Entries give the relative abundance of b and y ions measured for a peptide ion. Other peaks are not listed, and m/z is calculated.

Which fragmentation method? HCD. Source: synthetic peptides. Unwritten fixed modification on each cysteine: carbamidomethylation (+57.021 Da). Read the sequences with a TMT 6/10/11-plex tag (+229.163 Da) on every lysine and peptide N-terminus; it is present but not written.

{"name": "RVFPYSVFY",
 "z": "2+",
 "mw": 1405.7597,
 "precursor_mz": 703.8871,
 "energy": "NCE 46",
 "m_z": [182.081,329.150,365.234,386.271,446.766,485.340,490.282,632.408,729.461,892.524,979.556],
 "rel_int": [440,210,999,759,549,190,230,390,150,320,410],
 "ion": ["y(1)","y(2)","b(4)²⁺","b(1)","b(5)²⁺","b(2)","b(6)²⁺","b(3)","b(4)","b(5)","b(6)"]}

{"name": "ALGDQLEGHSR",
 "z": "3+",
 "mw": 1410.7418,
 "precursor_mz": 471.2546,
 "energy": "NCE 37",
 "m_z": [175.119,200.109,228.619,262.151,293.141,301.207,349.683,399.210,414.291,456.231,471.313,585.274,586.340,698.358,714.398,827.482,956.525],
 "rel_int": [150,90,90,180,20,260,10,110,300,699,380,669,999,240,549,40,10],
 "ion": ["y(1)","y(3)²⁺","y(4)²⁺","y(2)","y(5)²⁺","b(1)","y(6)²⁺","y(3)","b(2)","y(4)","b(3)","y(5)","b(4)","y(6)","b(5)","b(6)","b(7)"]}

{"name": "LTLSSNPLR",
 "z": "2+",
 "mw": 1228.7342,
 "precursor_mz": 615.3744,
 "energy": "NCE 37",
 "m_z": [175.119,288.203,343.254,385.256,444.302,499.299,557.386,586.331,644.418,673.363,731.450,786.447,845.493,887.495,942.546,1055.630],
 "rel_int": [899,10,420,230,310,50,290,200,260,240,230,220,999,729,110,200],
 "ion": ["y(1)","y(2)","b(1)","y(3)","b(2)","y(4)","b(3)","y(5)","b(4)","y(6)","b(5)","y(7)","b(6)","y(8)","b(7)","b(8)"]}

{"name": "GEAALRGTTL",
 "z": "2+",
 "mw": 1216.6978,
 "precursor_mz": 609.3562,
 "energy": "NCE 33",
 "m_z": [132.102,233.150,287.192,334.197,391.219,414.250,416.234,442.761,487.271,493.285,543.809,547.320,558.308,671.393,731.441,802.478],
 "rel_int": [70,480,150,40,30,999,400,120,170,170,500,70,410,280,60,190],
 "ion": ["y(1)","y(2)","b(1)","y(3)","y(4)","b(6)²⁺","b(2)","b(7)²⁺","b(3)","b(8)²⁺","b(9)²⁺","y(5)","b(4)","b(5)","y(7)","y(8)"]}

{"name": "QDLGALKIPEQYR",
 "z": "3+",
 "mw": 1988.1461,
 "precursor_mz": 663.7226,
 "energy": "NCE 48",
 "m_z": [175.119,338.182,358.229,466.241,473.256,581.843,586.340,592.874,595.283,638.385,643.361,649.416,692.336,714.398,805.420,826.493,827.482,1403.821],
 "rel_int": [639,130,320,330,999,20,160,420,40,20,410,30,480,430,120,30,230,20],
 "ion": ["y(1)","y(2)","b(1)","y(3)","b(2)","y(7)²⁺","b(3)","b(7)²⁺","y(4)","y(8)²⁺","b(4)","b(8)²⁺","y(5)","b(5)","y(6)","b(11)²⁺","b(6)","y(10)"]}

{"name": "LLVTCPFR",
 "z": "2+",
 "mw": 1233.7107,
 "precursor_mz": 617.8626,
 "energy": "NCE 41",
 "m_z": [175.119,343.254,419.240,456.338,555.407,579.271,656.454,680.318,779.387,816.485,892.471],
 "rel_int": [888,977,344,999,710,144,533,233,355,355,588],
 "ion": ["y(1)","b(1)","y(3)","b(2)","b(3)","y(4)","b(4)","y(5)","y(6)","b(5)","y(7)"]}

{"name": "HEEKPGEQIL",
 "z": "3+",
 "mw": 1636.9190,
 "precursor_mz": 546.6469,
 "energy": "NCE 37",
 "m_z": [132.102,245.186,313.161,367.229,491.790,496.272,540.316,568.827,625.314,633.348,656.361,697.377,753.919],
 "rel_int": [90,50,40,80,999,50,10,100,70,699,20,819,50],
 "ion": ["y(1)","y(2)","b(3)²⁺","b(1)","b(4)²⁺","b(2)","b(5)²⁺","b(6)²⁺","b(3)","b(7)²⁺","y(6)","b(8)²⁺","b(9)²⁺"]}

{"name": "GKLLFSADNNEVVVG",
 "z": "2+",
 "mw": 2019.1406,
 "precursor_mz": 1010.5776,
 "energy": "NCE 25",
 "m_z": [588.381,645.895,702.916,757.534,759.938,824.459,870.618,873.993,923.527,973.062,1017.686,1290.782],
 "rel_int": [10,100,20,10,50,470,20,809,999,500,20,20],
 "ion": ["b(7)²⁺","b(8)²⁺","b(9)²⁺","b(3)","b(10)²⁺","b(11)²⁺","b(4)","b(12)²⁺","b(13)²⁺","b(14)²⁺","b(5)","b(8)"]}